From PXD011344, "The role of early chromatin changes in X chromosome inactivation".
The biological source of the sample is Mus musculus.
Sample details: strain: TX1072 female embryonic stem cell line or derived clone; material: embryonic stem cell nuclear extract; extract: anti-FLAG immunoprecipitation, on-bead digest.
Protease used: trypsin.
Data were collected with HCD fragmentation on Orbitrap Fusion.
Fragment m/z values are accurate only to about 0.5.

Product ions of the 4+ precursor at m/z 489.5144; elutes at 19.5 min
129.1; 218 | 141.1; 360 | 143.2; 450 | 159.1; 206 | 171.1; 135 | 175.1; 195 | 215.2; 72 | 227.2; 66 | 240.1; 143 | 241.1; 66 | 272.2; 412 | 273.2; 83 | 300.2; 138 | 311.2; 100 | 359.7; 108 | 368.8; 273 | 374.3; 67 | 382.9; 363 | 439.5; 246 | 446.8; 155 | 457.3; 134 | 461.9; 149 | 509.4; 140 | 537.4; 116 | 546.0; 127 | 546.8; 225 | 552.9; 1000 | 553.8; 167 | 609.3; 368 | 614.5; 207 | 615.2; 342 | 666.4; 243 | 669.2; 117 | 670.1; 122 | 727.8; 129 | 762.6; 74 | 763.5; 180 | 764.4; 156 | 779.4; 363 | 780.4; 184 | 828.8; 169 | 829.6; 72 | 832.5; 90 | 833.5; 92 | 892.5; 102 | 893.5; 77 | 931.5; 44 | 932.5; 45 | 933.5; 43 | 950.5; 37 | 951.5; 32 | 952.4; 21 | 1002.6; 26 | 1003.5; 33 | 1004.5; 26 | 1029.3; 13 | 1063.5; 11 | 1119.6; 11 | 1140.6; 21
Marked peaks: 552.9: y15 3+, 272.2: y2, 779.4: y6, 666.4: y5, 159.1: imm(W), 175.1: y1, 780.4: y6 13C, 828.8: y15 2+, 446.8: y7 2+, 300.2: b2, 537.4: y4, 892.5: y7, 833.5: b15-H2O 2+, 762.6: y6-NH3, 1063.5: b10
Putative peptide: LWGTARPGSHLLEQHPR - 99%
Mods: none | Monoisotopic mass: 1954.0286 Da | Share of listed intensity explained: 37% | Cleavages seen: 7 of 16 | Taxon: Mus musculus | Order not shown by the fragments: L1-W2, G3-H10, Q14-H15